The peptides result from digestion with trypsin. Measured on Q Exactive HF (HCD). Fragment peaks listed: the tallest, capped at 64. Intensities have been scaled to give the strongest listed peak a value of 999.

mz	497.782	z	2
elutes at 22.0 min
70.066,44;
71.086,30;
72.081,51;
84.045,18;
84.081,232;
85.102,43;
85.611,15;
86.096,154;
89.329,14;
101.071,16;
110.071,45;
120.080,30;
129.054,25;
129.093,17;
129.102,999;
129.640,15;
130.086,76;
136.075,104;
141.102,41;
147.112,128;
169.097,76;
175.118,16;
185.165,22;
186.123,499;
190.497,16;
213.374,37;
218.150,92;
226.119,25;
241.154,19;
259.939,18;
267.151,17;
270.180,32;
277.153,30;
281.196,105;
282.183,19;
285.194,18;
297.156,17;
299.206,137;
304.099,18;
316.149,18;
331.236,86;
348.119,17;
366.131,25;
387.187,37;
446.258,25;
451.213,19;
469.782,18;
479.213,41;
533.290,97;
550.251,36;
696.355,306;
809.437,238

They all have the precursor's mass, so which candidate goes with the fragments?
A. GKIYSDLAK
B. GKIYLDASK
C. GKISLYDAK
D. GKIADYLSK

Chosen: A (GKIYSDLAK). b and y ion matches: 10 for A, 7 for B, 6 for C and 5 for D.

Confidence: 99%
Assigned peaks:
ion	m/z
y1+	147.11
y2+	218.15
y3+	331.24
y4+	446.26
y5+	533.29
y5++	267.15
y6+	696.36
y7+	809.44
b2+	186.12
b3+	299.21
y1-H2O+	129.10
y1-NH3+	130.09
b2-NH3+	169.10
b3-H2O+	281.20
b3-NH3+	282.18
int(IY)	277.15
int(SDL)	316.15
int(YSD-H2O)	348.12
int(YSD)	366.13
int(SDLA)	387.19
int(IYSD)	479.21
imm(K-NH3)	84.08
imm(L/I)	86.10
imm(Y)	136.08